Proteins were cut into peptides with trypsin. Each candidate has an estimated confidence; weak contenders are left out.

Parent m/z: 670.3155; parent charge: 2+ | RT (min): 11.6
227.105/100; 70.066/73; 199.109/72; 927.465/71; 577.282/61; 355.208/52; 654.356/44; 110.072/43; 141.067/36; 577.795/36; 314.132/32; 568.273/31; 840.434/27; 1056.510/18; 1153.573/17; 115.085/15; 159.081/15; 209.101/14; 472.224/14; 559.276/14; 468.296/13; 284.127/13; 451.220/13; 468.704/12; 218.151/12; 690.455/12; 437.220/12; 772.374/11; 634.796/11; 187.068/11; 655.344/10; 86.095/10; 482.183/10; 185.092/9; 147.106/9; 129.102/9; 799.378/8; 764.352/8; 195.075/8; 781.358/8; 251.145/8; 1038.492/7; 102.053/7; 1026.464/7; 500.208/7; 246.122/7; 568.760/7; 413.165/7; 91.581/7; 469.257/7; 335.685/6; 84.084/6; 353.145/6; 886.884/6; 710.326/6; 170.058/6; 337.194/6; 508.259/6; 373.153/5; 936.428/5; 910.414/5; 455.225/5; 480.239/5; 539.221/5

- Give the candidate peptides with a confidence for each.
  ADPESWGELHAK (confidence 99%)

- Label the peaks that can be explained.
  70.07 = immonium P, 86.10 = immonium L/I, 102.05 = immonium E, 110.07 = immonium H, 129.10 = y1-H2O, 159.08 = a2, 187.07 = b2, 199.11 = internal PE-CO, 209.10 = internal HA, 218.15 = y2, 227.11 = internal PE, 251.15 = internal LH, 284.13 = b3, 314.13 = internal PES, 337.19 = y3-H2O, 355.21 = y3, 373.15 = internal WGE, 413.17 = b4, 437.22 = internal GELH, 455.23 = y8-H2O 2+, 468.30 = y4, 482.18 = b5-H2O, 500.21 = b5, 568.27 = y10-H2O 2+, 568.76 = y10-NH3 2+, 577.28 = y10 2+, 634.80 = y11 2+, 654.36 = y6, 840.43 = y7, 927.47 = y8, 1038.49 = y9-H2O, 1056.51 = y9, 1153.57 = y10